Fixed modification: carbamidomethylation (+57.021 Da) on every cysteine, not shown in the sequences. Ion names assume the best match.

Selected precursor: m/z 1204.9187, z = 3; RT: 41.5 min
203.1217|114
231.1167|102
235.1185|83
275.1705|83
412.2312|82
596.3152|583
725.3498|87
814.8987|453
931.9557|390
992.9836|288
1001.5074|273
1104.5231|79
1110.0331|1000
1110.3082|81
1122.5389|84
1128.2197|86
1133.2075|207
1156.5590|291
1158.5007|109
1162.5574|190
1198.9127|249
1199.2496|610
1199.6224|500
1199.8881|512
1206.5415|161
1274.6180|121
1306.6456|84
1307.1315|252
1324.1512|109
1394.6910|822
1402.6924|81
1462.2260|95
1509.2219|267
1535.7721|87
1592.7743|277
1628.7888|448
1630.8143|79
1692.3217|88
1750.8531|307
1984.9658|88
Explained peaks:
y3 275.1705
y4 412.2312
y6 596.3152
y7 725.3498
y9 1001.5074
y13 1402.6924
y15 1628.7888
y15(2+) 814.8987
y17(2+) 931.9557
y21(2+) 1110.0331
y32(3+) 1128.2197
b2 231.1167
b13 1394.6910
b17 1750.8531
b19 1984.9658
b19(2+) 992.9836
b22(2+) 1156.5590
b25(2+) 1306.6456
b28(2+) 1509.2219
b30-NH3(2+) 1592.7743
a2 203.1217
prec-H2O(3+) 1198.9127
prec-NH3(3+) 1199.2496
int(PH) 235.1185
Sequence: MVAGANFYIVGRDPAGMPHPETGKDLYEPSHGAK (fairly high, 90%)
Theoretical neutral mass: 3611.7290 Da; Precursor mass error: +1.5 ppm; Intensity explained: 72%; Protein: Bifunctional 3'-phosphoadenosine 5'-phosphosulfate synthase 1 (PAPSS1, O43252); Species: Homo sapiens; Observed mass: 3611.734 Da

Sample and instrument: Sample source (organism): Homo sapiens. The peptides come from proteins digested with trypsin. Frag. method: HCD.